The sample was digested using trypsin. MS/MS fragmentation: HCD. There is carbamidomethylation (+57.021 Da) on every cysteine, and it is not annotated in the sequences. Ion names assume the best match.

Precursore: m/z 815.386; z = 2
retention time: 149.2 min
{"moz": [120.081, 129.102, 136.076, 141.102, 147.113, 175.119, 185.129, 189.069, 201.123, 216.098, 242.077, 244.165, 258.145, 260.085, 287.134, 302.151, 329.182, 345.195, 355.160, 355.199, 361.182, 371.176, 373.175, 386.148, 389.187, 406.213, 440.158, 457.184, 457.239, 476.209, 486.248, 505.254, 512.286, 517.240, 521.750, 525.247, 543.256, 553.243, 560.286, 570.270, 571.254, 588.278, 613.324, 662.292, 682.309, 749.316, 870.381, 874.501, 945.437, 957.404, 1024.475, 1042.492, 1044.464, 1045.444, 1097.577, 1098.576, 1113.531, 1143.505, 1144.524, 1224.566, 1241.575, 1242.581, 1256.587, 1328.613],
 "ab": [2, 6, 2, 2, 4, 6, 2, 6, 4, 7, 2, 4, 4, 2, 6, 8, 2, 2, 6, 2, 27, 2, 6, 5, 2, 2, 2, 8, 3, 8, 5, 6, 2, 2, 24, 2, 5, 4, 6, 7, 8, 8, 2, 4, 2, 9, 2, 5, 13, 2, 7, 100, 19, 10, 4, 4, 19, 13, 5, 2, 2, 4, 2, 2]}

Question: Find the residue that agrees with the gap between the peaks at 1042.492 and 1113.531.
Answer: With a residue mass of 71.037, alanine (A) matches the gap of 71.039.

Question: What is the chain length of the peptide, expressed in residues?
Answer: It contains 15 residues.

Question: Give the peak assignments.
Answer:
175.119 → y1+
361.182 → y3+
476.209 → y4+
662.292 → y5+
749.316 → y6+
945.437 → y8+
1042.492 → y9+
521.750 → y9++
1113.531 → y10+
1241.575 → y11+
1328.613 → y12+
189.069 → b2+
302.151 → b3+
389.187 → b4+
517.240 → b5+
588.278 → b6+
287.134 → y2-NH3+
1024.475 → y9-H2O+
1224.566 → y11-NH3+
371.176 → b4-H2O+
570.270 → b6-H2O+
571.254 → b6-NH3+
560.286 → a6+
201.123 → int(LS)
216.098 → int(SQ)
258.145 → int(GLS)
329.182 → int(LSQ)

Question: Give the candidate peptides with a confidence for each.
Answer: MGLSQAPPVSWN(+0.98)GER
Certainty: firm, 99%

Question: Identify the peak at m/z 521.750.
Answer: The peak at m/z 521.750 is the ion y9++, which here means the last 9 residues (PPVSWNGER), charge 2+.

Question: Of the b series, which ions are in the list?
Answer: b2, b3, b4, b5 and b6.

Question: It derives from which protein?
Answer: Ubiquitin carboxyl-terminal hydrolase 36 (USP36, Q9P275), residues 1007 to 1021.